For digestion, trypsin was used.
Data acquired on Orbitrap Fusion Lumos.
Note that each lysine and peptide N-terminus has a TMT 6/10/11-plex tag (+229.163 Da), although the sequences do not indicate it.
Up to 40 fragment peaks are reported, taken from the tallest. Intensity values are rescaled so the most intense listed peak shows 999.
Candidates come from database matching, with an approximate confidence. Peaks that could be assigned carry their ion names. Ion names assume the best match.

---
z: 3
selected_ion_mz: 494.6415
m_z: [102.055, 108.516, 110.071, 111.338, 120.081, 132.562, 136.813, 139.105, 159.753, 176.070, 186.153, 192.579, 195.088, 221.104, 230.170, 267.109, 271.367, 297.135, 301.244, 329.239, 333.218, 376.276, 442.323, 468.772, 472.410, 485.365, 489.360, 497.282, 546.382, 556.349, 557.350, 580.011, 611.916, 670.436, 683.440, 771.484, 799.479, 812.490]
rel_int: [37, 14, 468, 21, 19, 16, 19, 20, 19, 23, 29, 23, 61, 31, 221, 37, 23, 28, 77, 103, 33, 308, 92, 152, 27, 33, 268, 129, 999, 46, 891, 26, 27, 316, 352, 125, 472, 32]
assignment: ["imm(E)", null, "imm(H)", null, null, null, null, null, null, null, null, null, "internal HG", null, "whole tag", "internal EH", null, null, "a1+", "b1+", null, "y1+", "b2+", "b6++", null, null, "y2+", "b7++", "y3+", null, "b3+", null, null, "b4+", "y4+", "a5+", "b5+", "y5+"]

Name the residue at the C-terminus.
Lysine, K.

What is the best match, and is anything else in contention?
VLDLEHGLK [very high]

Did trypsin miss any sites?
There are none.

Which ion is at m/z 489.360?
m/z 489.360 corresponds to y2+, i.e. the last 2 residues (LK), charge 1+.

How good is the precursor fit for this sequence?
Theory gives m/z 494.6412; the error is then +0.5 ppm.

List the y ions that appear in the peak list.
y1, y2, y3, y4 and y5.